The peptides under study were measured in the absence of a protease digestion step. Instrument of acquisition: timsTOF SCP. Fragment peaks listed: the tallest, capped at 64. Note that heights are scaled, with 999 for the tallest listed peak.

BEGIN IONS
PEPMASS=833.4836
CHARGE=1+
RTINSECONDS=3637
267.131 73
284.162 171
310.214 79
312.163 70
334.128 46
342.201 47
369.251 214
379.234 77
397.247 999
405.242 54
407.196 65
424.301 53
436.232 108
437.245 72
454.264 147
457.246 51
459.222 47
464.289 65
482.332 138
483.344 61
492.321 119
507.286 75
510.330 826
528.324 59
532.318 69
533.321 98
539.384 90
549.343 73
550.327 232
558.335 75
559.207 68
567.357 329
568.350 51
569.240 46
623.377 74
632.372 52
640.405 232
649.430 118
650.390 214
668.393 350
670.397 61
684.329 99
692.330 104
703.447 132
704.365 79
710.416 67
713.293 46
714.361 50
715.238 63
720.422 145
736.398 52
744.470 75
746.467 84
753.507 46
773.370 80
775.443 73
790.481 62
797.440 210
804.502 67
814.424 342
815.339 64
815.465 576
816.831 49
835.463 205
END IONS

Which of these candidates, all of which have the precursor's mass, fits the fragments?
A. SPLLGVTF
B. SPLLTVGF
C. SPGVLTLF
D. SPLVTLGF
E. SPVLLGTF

Candidate E, SPVLLGTF.

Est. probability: 99%
What each peak is:
- y2, 267.131
- b3, 284.162
- int(PVL), 310.214
- a4, 369.251
- b4-H2O, 379.234
- b4, 397.247
- y4, 437.245
- a5, 482.332
- a5 13C, 483.344
- b5-H2O, 492.321
- b5, 510.330
- y5-H2O, 532.318
- b6-H2O, 549.343
- y5, 550.327
- b6, 567.357
- a7, 640.405
- b7-H2O, 650.390
- b7, 668.393
- y7, 746.467
- precursor-H2O, 815.465